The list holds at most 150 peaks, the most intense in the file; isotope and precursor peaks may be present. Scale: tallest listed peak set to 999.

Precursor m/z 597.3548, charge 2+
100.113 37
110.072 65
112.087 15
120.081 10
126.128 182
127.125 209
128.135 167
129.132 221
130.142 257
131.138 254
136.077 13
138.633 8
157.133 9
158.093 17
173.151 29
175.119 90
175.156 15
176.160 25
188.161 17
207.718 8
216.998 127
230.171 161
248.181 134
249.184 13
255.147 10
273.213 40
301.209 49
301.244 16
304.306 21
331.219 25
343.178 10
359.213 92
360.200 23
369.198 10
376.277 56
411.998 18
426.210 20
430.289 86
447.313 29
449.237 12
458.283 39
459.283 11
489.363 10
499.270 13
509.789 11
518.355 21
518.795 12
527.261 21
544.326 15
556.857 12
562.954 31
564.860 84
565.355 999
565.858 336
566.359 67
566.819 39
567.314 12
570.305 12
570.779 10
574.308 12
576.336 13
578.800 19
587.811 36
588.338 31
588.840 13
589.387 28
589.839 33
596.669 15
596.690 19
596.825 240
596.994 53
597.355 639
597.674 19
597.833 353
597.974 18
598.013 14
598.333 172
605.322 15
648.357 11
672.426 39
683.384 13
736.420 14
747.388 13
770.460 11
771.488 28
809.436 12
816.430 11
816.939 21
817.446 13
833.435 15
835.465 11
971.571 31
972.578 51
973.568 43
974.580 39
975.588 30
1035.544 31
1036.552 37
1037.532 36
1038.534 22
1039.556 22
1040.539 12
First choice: (tmt)-EVM(ox)AAAK(tmt) (prob. 90%)
Modified residues: a TMT 6/10/11-plex tag on the N-terminus, oxidation on M3 and a TMT 6/10/11-plex tag on K7 | Molecular formula: C46[13C]8H94N10[15N]2O15S | Theoretical neutral mass: 1192.6891 Da | Measured neutral mass: 1192.695 Da | Residues the ladder does not order: none
Labelled peaks:
126.128,reporter
127.125,reporter
128.135,reporter
129.132,reporter
130.142,reporter
131.138,reporter
230.171,intact tag
331.219,a1
359.213,b1
360.200,y5-17^2
376.277,y1
430.289,a2
447.313,y2
458.283,b2
459.283,b2 13C
518.355,y3
565.355,precursor-64^2
565.858,precursor-64^2 13C
566.359,precursor-64^2 13C2
588.338,precursor-18^2
588.840,precursor-18^2 13C
589.387,y4
597.355,precursor^2
605.322,b3
672.426,y5-64
736.420,y5
747.388,b5
771.488,y6-64

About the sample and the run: The origin of the sample is Rattus norvegicus. Conditions of this sample: material: adenohypophysis; multiplexed conditions: negative control and GnRH (gonadorelin) treated. Protein cleavage by trypsin. The peptide ions were fragmented by HCD; the mass spectrometer was Q Exactive HF.